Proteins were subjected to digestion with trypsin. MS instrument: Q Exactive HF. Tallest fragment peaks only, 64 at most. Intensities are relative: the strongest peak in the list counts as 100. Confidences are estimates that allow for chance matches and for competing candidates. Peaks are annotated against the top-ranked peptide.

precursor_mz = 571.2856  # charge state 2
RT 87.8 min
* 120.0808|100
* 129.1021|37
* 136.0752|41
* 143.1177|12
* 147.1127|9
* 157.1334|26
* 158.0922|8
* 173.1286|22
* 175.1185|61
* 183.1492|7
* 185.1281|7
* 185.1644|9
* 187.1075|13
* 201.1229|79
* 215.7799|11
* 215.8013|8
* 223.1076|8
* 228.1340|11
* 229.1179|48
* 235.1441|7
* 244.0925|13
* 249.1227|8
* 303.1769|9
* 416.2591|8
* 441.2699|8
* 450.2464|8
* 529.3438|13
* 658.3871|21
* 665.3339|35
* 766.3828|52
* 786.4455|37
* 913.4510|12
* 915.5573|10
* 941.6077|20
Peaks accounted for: 175.1185 -> y1; 303.1769 -> y3; 450.2464 -> y4; 665.3339 -> y6; 766.3828 -> y7; 913.4510 -> y8; 229.1179 -> b2; 158.0922 -> y1-NH3; 201.1229 -> a2; 249.1227 -> int(FT); 120.0808 -> imm(F)
Best match: DLFTSQFGAR [high]
Modifications: none
Error: +0.2 ppm
Matched intensity: 54%
Species: Stylophora pistillata
Residues the ladder does not order: D1-L2, S5-Q6, G8-A9
Further peaks fit a co-eluting peptide: GEGIQELLQR (2+), giving 244.0925 -> b3; 416.2591 -> y3; 529.3438 -> y4; 658.3871 -> y5; 786.4455 -> y6